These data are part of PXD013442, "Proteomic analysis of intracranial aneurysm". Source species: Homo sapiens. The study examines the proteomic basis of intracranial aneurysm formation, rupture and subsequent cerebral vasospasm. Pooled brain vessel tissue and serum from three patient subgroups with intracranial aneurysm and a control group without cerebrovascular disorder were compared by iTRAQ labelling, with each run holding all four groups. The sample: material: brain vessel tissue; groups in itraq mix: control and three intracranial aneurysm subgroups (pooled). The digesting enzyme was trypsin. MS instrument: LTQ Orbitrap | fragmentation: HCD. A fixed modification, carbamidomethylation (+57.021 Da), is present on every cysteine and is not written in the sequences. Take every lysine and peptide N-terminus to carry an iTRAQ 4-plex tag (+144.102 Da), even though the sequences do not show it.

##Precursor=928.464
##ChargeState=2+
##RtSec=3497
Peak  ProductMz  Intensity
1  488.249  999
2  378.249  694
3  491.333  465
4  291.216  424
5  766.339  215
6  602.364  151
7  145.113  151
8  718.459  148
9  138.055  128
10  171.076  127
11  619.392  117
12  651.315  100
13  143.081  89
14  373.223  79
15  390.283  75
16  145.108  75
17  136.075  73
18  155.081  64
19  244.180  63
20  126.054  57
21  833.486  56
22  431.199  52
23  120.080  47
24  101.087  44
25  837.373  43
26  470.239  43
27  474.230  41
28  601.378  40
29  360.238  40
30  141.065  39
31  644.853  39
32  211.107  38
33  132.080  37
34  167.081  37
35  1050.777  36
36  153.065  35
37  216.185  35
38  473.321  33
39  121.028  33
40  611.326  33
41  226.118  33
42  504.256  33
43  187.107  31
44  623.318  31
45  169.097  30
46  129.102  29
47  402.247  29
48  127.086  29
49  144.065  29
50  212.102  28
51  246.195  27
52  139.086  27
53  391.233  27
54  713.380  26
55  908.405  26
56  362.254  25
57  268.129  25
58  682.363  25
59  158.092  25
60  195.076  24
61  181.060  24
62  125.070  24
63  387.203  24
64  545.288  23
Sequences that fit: {"VEDYDAADDVQLSK": "very high, 99%"}
Mods: only the fixed ones; Chemical formula: C74[13C]6H126N18[15N]2O30; Intensity explained: 69%; Backbone bonds with an ion: 13 of 13; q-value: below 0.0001; Protein match: Basal cell adhesion molecule (BCAM, P50895); Organism: Homo sapiens; Observed mass: 1854.913 Da; Order taken from the database: none
Labelled peaks: 136.075 -> Y immonium, 143.081 -> internal-AA, 216.185 -> a1, 244.180 -> b1, 291.216 -> y1, 360.238 -> y2-H2O, 373.223 -> b2, 378.249 -> y2, 470.239 -> b3-H2O, 473.321 -> y3-H2O, 488.249 -> b3, 491.333 -> y3, 601.378 -> y4-H2O, 602.364 -> y4-NH3, 619.392 -> y4, 623.318 -> a4, 651.315 -> b4, 718.459 -> y5, 766.339 -> b5, 833.486 -> y6, 837.373 -> b6, 908.405 -> b7